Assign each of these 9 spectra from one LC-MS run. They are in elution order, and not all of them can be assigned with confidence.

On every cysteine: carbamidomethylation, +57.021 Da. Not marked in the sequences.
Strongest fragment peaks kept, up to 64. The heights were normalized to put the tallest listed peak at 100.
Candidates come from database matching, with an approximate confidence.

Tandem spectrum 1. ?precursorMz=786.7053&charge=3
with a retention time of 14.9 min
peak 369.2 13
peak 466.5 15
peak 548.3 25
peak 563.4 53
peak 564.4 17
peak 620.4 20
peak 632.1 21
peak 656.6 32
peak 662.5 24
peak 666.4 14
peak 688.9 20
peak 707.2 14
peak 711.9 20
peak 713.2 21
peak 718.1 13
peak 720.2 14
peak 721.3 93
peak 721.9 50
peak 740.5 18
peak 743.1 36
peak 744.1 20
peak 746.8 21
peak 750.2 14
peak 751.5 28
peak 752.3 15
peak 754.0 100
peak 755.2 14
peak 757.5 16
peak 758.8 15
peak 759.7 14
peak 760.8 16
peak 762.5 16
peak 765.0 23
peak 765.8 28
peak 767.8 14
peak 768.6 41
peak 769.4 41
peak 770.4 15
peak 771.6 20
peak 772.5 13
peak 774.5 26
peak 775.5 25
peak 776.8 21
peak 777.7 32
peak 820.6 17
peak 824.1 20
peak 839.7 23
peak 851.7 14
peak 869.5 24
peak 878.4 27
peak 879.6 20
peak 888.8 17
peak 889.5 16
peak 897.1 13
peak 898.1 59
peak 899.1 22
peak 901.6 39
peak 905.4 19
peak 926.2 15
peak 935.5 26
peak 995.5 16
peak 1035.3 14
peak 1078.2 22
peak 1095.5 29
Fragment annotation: 369.2 y3 | 466.5 y4 | 563.4 y5 | 620.4 y6 | 878.4 y9 | 935.5 y10 | 1095.5 y11 | 548.3 y11²⁺ | 897.1 y18²⁺ | 1078.2 y21²⁺ | 666.4 b6 | 632.1 b12²⁺ | 711.9 b13²⁺ | 740.5 b14²⁺ | 768.6 b15²⁺ | 869.5 b17²⁺ | 898.1 b18²⁺ | 564.4 y5 13C
Putative peptide: TTSCDTKLQGAVCGGNSGPPPPR picked at isotope +1
Reliability: very strong, 99%
Calculated monoisotopic mass: 2356.0900 Da
Precursor neutral mass: 2357.094 Da (M+1 peak)

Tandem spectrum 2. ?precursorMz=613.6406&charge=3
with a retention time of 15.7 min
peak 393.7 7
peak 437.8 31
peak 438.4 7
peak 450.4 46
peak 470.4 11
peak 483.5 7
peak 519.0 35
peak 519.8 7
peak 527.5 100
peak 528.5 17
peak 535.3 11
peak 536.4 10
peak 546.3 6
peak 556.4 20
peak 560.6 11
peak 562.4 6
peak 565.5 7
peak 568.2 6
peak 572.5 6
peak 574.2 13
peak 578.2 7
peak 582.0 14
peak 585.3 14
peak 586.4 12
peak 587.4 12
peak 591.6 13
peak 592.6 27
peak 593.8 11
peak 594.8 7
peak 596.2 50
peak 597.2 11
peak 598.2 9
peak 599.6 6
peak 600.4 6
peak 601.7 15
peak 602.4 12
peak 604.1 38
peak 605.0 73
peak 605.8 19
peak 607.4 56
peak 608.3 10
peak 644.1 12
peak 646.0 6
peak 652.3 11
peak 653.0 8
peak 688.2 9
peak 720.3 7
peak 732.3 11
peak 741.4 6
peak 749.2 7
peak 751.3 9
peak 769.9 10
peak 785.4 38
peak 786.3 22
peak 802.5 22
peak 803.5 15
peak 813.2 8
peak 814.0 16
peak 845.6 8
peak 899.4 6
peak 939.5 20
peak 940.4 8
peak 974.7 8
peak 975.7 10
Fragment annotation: 535.3 y5 | 802.5 y8 | 899.4 y9 | 450.4 y9²⁺ | 527.5 y11²⁺ | 720.3 y14²⁺ | 939.5 b8 | 519.0 b9²⁺ | 596.2 b11²⁺ | 652.3 b12²⁺ | 607.4 prec-H2O³⁺ | 940.4 b8 13C
Putative peptide: LREEQEPGPPGLADSSR picked at isotope +1
Reliability: very strong, 99%
Calculated monoisotopic mass: 1836.8966 Da
Precursor neutral mass: 1837.900 Da (M+1 peak)

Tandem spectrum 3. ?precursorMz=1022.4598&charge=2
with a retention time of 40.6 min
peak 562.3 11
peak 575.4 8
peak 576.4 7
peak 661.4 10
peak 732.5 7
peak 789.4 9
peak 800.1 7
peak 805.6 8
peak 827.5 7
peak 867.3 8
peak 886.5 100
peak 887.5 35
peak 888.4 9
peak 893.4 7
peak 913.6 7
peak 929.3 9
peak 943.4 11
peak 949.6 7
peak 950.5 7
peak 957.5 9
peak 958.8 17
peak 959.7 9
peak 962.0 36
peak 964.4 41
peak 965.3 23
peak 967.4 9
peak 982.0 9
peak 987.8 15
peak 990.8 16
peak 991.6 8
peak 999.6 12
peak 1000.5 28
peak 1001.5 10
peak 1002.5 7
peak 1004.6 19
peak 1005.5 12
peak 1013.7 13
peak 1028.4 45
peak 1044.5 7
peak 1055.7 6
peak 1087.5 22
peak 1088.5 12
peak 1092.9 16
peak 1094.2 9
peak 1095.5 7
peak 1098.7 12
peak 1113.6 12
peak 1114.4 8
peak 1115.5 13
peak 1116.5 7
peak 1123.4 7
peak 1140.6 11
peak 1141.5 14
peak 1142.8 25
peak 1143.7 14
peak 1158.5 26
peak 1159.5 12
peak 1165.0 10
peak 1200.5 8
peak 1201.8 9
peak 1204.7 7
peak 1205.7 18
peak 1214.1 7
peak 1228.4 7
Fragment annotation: 562.3 y5 | 661.4 y6 | 732.5 y7 | 789.4 y8 | 886.5 y9 | 1000.5 y10 | 1115.5 y11 | 929.3 b8 | 1044.5 b9 | 1158.5 b10 | 1141.5 b10-NH3 | 1013.7 prec-H2O²⁺ | 887.5 y9 13C | 1001.5 y10 13C | 1116.5 y11 13C | 1159.5 b10 13C
Putative peptide: FFDSFGDLS[Formyl]NPGAVM[Oxidation]GNPK
Reliability: very weak, 20%
Alternative assignments: FFDS[Formyl]FGDLSNPGAVM[Oxidation]GNPK (very weak, 15%); other (moderate, 65%)
Too few site-determining ions to place the modification firmly.
Precursor neutral mass: 2042.905 Da

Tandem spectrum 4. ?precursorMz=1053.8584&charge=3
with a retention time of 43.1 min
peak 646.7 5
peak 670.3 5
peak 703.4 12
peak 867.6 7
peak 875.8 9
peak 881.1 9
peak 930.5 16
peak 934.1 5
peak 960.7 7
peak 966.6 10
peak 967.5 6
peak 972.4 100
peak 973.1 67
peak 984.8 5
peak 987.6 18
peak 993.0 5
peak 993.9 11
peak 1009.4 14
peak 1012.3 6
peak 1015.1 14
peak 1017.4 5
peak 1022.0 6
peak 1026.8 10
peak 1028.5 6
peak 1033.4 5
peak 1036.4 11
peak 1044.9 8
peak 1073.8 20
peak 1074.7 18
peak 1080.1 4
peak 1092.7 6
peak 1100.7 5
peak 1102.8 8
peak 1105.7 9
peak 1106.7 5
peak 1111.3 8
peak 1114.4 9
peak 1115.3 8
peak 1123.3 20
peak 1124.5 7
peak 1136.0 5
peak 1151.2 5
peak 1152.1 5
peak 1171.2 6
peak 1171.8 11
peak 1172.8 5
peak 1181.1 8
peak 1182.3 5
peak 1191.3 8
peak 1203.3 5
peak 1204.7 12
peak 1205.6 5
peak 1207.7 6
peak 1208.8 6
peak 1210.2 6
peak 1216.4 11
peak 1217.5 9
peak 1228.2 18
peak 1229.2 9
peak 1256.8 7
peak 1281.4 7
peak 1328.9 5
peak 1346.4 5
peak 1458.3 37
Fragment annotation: 703.4 y7 | 930.5 y9 | 1073.8 y20²⁺ | 1123.3 y21²⁺ | 1216.4 y23²⁺ | 972.4 y27³⁺ | 1015.1 y28³⁺ | 1012.3 b9 | 1228.2 b22²⁺ | 1256.8 b23²⁺ | 987.6 y18-H2O²⁺ | 1105.7 b20-H2O²⁺ | 1114.4 b20²⁺ or y21-H2O²⁺ | 1171.8 b21²⁺ or y22-H2O²⁺
Putative peptide: DQPQEEADVGPAVHHVYELINLGPSSISR picked at isotope +2
Reliability: strong, 90%
Calculated monoisotopic mass: 3156.5476 Da
Precursor neutral mass: 3158.553 Da (M+2 peak)

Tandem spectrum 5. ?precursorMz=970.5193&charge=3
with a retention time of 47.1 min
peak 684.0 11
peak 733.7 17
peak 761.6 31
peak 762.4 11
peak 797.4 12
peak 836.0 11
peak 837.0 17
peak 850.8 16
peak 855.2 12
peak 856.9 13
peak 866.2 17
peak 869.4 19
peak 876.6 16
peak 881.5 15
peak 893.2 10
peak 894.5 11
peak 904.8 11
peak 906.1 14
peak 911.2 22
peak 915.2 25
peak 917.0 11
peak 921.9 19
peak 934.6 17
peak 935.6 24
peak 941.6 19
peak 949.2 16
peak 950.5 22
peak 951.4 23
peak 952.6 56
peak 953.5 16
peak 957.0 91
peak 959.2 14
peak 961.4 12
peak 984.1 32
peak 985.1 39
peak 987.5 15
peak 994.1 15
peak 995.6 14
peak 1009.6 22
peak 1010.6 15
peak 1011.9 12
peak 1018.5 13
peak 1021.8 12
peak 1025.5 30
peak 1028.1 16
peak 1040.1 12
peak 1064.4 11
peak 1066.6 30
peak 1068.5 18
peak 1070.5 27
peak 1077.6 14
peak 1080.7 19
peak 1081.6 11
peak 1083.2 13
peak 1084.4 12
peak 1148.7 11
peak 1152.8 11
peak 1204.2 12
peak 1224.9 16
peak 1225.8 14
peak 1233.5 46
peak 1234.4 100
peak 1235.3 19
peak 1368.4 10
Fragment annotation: 797.4 y7 | 1009.6 y9 | 1233.5 y11 | 915.2 y17²⁺ | 1028.1 y19²⁺ | 1077.6 y20²⁺ | 1234.4 y23²⁺ | 1204.2 b23²⁺ | 1368.4 b27²⁺ | 1010.6 y9 13C
Putative peptide: GLGSKPSQ[Deamidated]VLLPLWAAGHSPDFFGSALR
Reliability: very weak, 25%
Alternative assignments: GLGSKPSQVLLPLWAAGHSPDFFGSALR picked at isotope +1 (very weak, 15%); other (weak, 60%)
The 1 Da shift has two readings: isotope or deamidation.
Precursor neutral mass: 2908.536 Da

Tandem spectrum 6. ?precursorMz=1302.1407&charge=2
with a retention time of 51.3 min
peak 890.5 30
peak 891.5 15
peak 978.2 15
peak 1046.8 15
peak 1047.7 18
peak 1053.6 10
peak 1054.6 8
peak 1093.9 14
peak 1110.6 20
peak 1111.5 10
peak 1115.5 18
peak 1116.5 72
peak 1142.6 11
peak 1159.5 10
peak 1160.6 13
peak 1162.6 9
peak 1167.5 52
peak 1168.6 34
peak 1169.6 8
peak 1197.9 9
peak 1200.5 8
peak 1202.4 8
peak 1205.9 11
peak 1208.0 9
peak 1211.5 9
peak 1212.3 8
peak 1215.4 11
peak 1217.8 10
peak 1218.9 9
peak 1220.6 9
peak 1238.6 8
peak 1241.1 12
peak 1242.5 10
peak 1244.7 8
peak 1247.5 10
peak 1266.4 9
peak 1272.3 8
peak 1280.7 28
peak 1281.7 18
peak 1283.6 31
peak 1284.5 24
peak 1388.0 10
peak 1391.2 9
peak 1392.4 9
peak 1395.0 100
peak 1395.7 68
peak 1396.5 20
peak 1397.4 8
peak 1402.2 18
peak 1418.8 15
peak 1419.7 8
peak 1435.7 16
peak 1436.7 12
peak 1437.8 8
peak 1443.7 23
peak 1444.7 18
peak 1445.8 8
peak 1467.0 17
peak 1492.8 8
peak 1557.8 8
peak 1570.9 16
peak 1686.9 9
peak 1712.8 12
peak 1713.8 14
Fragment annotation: 890.5 y8 | 1053.6 y9 | 1110.6 y10 | 1167.5 y11 | 1280.7 y12 | 1443.7 y13 | 1159.5 b10 | 1435.7 b12 | 1492.8 b13 | 1712.8 b15 | 1142.6 b10-NH3 | 1418.8 b12-NH3 | 891.5 y8 13C | 1054.6 y9 13C | 1111.5 y10 13C | 1168.6 y11 13C | 1281.7 y12 13C | 1419.7 b12-NH3 13C | 1436.7 b12 13C | 1444.7 y13 13C | 1713.8 b15 13C
Putative peptide: FQGLDLNEELYLGGYPDYSAIPK picked at isotope +1
Reliability: strong, 90%
Calculated monoisotopic mass: 2601.2639 Da
Precursor neutral mass: 2602.267 Da (M+1 peak)

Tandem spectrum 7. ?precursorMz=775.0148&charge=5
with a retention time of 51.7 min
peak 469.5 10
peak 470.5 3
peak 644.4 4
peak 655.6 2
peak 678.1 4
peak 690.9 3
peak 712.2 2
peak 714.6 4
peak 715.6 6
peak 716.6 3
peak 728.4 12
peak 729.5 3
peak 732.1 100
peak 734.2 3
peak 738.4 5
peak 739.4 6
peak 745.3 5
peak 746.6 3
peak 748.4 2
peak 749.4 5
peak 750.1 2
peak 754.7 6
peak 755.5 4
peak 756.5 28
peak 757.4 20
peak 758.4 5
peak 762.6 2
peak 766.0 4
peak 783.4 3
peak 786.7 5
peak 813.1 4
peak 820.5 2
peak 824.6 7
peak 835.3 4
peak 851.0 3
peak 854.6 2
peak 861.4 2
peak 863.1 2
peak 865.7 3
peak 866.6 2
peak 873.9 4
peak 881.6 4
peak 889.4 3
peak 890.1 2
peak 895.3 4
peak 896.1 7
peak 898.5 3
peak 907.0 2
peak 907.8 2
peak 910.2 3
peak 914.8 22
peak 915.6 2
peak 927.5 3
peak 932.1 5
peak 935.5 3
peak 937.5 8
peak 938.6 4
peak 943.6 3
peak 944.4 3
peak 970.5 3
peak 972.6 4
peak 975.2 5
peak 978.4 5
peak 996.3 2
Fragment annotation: 937.5 y9 | 469.5 y9²⁺ | 756.5 y14²⁺ | 938.6 y9 13C
Putative peptide: VDPVNFKLLSHCLLSTLAVHLPNDFTPAVHASLDK picked at isotope +2
Reliability: moderate, 75%
Alternative assignments: other (very weak, 25%)
Precursor neutral mass: 3870.038 Da (M+2 peak)

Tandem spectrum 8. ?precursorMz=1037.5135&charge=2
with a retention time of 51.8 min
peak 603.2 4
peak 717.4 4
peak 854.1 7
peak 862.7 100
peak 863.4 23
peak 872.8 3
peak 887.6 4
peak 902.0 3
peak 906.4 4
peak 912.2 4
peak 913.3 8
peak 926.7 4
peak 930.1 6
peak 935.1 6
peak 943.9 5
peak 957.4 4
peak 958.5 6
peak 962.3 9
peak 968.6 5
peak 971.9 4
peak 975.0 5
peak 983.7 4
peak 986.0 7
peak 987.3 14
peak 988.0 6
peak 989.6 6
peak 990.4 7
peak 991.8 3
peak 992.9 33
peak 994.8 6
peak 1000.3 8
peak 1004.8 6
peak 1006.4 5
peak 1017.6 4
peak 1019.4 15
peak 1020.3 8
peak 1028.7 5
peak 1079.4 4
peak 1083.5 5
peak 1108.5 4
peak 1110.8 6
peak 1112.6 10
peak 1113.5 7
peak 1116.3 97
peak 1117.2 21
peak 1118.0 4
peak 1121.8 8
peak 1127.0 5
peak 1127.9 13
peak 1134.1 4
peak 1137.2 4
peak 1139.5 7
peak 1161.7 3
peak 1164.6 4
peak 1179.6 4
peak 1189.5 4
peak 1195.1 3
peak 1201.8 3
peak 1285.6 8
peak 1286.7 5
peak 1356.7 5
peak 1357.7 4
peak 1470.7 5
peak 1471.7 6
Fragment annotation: 968.6 y9 | 1285.6 y12 | 1356.7 y13 | 1470.7 y14 | 862.7 y17²⁺ | 603.2 b6 | 717.4 b7 | 958.5 b10 | 1286.7 y12 13C | 1357.7 y13 13C
Putative peptide: GYEPGVNAGIFNAFATAAFR picked at isotope +1
Reliability: weak, 55%
Alternative assignments: other (weak, 45%)
Precursor neutral mass: 2073.012 Da (M+1 peak)

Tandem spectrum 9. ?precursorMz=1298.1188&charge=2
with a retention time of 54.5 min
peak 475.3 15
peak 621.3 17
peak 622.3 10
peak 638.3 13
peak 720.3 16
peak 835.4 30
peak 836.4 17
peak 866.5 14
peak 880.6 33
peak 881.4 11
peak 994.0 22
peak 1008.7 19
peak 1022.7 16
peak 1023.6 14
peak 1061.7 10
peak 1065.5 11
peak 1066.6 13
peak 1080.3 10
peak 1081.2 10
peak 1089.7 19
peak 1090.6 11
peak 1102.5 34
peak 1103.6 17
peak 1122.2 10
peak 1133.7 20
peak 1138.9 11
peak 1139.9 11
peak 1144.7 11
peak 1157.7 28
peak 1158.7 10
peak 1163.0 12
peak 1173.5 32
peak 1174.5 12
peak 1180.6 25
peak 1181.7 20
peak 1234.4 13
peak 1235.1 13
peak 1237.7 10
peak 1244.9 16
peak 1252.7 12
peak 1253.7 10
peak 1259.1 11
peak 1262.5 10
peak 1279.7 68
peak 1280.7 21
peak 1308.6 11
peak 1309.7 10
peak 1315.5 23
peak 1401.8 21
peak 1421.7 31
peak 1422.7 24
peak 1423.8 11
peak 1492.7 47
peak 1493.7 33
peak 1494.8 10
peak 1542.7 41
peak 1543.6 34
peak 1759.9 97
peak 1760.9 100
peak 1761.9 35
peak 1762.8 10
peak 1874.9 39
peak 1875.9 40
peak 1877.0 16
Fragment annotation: 475.3 y5 | 638.3 y6 | 866.5 y8 | 1065.5 y10 | 1180.6 y11 | 1308.6 y12 | 1421.7 y13 | 1492.7 y14 | 1759.9 y17 | 880.6 y17²⁺ | 1874.9 y18 | 1089.7 y21²⁺ | 621.3 b6 | 720.3 b7 | 835.4 b8 | 1102.5 b11 | 1173.5 b12 | 836.4 b8 13C | 1103.6 b11 13C | 1174.5 b12 13C | 1181.7 y11 13C | 1309.7 y12 13C | 1422.7 y13 13C | 1493.7 y14 13C | 1760.9 y17 13C | 1875.9 y18 13C
Putative peptide: DDVSGFVDPGLALQDAQDLYAAGEK picked at isotope +1
Reliability: very strong, 99%
Calculated monoisotopic mass: 2593.2184 Da
Precursor neutral mass: 2594.223 Da (M+1 peak)

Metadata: Species: Equus caballus. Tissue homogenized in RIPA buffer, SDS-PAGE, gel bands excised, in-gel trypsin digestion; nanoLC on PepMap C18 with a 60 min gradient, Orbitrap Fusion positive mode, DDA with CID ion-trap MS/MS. Enzyme used for proteolysis: trypsin. The spectra were recorded on Orbitrap Fusion. Fragment m/z values are accurate only to about 0.5.